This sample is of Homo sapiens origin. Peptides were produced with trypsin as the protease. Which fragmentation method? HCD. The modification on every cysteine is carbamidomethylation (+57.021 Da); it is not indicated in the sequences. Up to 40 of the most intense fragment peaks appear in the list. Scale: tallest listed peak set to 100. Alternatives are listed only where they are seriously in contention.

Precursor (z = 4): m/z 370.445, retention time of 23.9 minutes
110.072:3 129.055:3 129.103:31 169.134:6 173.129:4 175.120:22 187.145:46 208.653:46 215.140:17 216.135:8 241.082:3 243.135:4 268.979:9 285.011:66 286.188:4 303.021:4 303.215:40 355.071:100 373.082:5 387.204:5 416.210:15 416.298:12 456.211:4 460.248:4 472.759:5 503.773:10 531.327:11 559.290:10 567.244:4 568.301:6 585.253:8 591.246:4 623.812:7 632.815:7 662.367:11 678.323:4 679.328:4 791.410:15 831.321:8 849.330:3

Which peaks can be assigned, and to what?
m/z 175.120: y1 +R
m/z 303.215: y2 +K
m/z 416.298: y3 +I
m/z 208.653: y3(2+)
m/z 531.327: y4 +D
m/z 662.367: y5 +M
m/z 791.410: y6 +E
m/z 503.773: y8(2+) +SK
m/z 632.815: y10(2+) +EE
m/z 215.140: b2 +TL
m/z 286.188: y2-17
m/z 387.204: y6-18(2+)
m/z 559.290: y9-18(2+)
m/z 623.812: y10-18(2+)
m/z 187.145: a2
m/z 216.135: int. SK
m/z 243.135: int. LE

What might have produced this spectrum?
{"TLEESKEMDIKR": "near certain"}